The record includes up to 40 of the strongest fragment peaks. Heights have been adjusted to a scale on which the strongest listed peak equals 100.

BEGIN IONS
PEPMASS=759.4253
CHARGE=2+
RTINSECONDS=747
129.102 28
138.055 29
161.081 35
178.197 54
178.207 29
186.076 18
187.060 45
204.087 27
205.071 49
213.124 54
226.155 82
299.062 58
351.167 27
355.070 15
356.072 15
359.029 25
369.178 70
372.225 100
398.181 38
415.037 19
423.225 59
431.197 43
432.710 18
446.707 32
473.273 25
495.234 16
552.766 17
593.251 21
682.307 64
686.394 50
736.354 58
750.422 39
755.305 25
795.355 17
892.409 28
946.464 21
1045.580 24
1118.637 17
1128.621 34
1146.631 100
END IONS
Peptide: VFNRAKETVTPKQ (highly likely)
Matched intensity: 25%
Bond coverage: 3 of 12
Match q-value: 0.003
Source protein: Uncharacterized protein (LOC112280824, A9TMN8)
Residues: 185-197
Taxon: Physcomitrium patens
Order not shown by the fragments: V1-V9, P11-K12
Peaks accounted for: 372.23: y3; 473.27: y4; 1045.58: b9; 1146.63: b10; 686.39: b12^2+; 1128.62: b10-H2O; 1118.64: a10; 750.42: precursor-H2O^2+

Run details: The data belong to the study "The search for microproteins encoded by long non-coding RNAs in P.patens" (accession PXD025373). Species sampled: Physcomitrium patens. Sample details: material: gametophore; extract: endogenous peptides. Digestion: none; peptides measured without protease treatment. Which instrument and fragmentation? Q Exactive HF and HCD.